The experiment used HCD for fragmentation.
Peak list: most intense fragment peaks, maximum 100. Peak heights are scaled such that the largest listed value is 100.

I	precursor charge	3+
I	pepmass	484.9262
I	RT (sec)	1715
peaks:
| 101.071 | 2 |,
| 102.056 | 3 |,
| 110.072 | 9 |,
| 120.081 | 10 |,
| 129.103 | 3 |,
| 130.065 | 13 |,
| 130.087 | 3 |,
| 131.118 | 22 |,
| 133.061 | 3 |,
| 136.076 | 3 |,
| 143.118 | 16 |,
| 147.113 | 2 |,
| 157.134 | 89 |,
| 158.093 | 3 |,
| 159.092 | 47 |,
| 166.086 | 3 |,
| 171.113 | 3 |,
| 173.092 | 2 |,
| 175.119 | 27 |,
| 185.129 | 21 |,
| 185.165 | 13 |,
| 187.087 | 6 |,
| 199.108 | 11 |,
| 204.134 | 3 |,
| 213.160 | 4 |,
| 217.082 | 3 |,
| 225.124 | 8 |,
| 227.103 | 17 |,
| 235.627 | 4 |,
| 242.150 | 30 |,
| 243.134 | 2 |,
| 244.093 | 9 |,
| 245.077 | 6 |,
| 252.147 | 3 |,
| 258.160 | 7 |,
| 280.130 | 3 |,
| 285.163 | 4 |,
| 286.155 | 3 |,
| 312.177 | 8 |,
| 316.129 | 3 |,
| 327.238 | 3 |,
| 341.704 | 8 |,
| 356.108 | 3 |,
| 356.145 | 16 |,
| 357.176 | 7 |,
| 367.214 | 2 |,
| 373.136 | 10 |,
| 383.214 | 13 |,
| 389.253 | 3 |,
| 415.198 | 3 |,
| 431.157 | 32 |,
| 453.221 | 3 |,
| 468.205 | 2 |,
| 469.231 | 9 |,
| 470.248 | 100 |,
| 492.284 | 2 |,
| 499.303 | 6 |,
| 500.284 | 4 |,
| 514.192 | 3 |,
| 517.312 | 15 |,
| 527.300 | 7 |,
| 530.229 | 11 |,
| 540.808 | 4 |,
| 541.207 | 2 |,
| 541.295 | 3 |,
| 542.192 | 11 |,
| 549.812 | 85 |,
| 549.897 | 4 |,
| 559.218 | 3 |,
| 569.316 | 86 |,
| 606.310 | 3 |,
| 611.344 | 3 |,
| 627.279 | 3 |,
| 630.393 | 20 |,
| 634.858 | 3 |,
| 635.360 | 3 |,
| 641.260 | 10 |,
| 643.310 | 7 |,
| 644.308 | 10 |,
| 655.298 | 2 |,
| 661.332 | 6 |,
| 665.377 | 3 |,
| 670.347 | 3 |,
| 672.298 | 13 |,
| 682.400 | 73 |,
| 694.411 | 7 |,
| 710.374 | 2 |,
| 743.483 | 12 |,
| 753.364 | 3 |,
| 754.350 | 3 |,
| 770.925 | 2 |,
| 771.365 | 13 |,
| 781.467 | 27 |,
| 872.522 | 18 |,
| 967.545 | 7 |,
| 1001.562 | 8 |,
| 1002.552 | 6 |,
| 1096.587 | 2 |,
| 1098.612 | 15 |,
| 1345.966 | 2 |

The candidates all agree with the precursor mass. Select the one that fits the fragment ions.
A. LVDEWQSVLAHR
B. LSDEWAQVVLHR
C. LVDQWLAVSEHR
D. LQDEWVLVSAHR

(D)
Looking at matched b and y ions, we get 9 for A, 4 for B, 4 for C and 18 for D.

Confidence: 99%
Identified fragments: 470.248 y4, 569.316 y5, 682.400 y6, 159.092 imm. W, 431.157 int DEW, 242.150 b2, 781.467 y7, 175.119 y1, 383.214 y3, 185.165 int VL-CO, 771.365 b6, 672.298 b5, 373.136 int QDE, 110.072 imm. H, 244.093 int QD, 341.704 y6 2+, 225.124 b2-NH3, 312.177 y2, 967.545 y8, 357.176 b3, 258.160 int WV-CO, 245.077 int DE, 661.332 y11-H2O 2+, 285.163 y5 2+, 213.160 int VL, 235.627 y4 2+, 453.221 y4-NH3, 606.310 y10 2+, 665.377 y6-NH3, 158.093 y1-NH3, 670.347 y11 2+, 559.218 int QDEW, 286.155 int WV, 217.082 int DE-CO, 753.364 b6-H2O, 316.129 int EW, 102.056 imm. E, 415.198 int EWV, 101.071 imm. Q, 1096.587 y9, 468.205 b4-H2O